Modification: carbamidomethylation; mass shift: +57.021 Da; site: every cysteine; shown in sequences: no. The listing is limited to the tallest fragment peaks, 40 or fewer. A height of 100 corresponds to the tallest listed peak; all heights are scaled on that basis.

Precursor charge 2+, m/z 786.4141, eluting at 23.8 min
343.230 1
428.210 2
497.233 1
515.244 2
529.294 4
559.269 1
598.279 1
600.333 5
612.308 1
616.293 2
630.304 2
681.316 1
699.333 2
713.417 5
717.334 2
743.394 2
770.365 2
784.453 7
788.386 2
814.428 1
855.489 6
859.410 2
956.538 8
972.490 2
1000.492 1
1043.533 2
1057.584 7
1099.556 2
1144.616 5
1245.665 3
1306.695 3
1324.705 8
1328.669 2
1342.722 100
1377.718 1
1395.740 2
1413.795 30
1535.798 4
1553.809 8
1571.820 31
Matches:
- NGLSVSETLALLSGNP (0.50)
- anything else (0.50)
Neutral mass: 1570.814 Da
Peak identities: 600.333 y(6) | 784.453 y(8) | 788.386 b(8) | 972.490 b(10) | 1342.722 b(14) | 770.365 b(8)-H2O | 1324.705 b(14)-H2O | 1571.820 prec

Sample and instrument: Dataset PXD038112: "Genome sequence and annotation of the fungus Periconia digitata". The sample originates from Periconia digitata. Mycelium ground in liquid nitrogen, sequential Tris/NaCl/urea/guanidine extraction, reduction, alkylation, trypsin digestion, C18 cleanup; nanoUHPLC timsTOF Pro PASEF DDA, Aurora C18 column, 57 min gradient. Sample conditions: strain: Y3 (CNCM I-4278); material: mycelium. Protein digestion was performed with trypsin. The instrument used was timsTOF Pro.